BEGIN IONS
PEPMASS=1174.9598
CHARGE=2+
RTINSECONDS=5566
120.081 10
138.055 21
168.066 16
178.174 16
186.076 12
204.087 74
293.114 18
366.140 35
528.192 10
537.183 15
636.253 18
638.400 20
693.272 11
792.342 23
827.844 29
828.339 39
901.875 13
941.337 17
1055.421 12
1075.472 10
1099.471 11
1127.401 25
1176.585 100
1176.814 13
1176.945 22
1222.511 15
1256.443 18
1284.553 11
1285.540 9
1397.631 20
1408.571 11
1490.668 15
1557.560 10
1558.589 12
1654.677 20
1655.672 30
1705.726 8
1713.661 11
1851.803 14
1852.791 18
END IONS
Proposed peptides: {"DYEEVGVDSVEGEGEEEGEEY": "fairly confident"}
Mods: none
Elemental formula: C97H137N21O47
Calculated monoisotopic mass: 2347.8976 Da
Precursor error: +3.2 ppm
Ions assigned: 941.337 (y8); 1127.401 (y10 +GE); 1256.443 (y11 +E); 1557.560 (y14 +DSV); 1713.661 (y16 +GV); 537.183 (b4); 636.253 (b5 +V); 693.272 (b6 +G); 792.342 (b7 +V); 1222.511 (b11); 1408.571 (b13 +GE); 293.114 (y2-H2O)

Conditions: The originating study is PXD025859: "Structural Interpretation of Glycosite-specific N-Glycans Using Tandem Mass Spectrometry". The study develops StrucGP, an algorithm for interpreting site-specific N-glycan structures on intact glycopeptides from tandem mass spectra. Intact glycopeptides from mouse brain, Drosophila cells and a mixture of four standard glycoproteins were analysed, using different combinations of desalting and enrichment columns and exoglycosidase digestions (sialidase, fucosidase, hexosaminidase, galactosidase) to validate the structure assignments. The sample: organism: Mus musculus; material: brain; treatment: sialidase. Enzyme: trypsin. The instrument was Orbitrap Fusion Lumos, and the fragmentation method was HCD.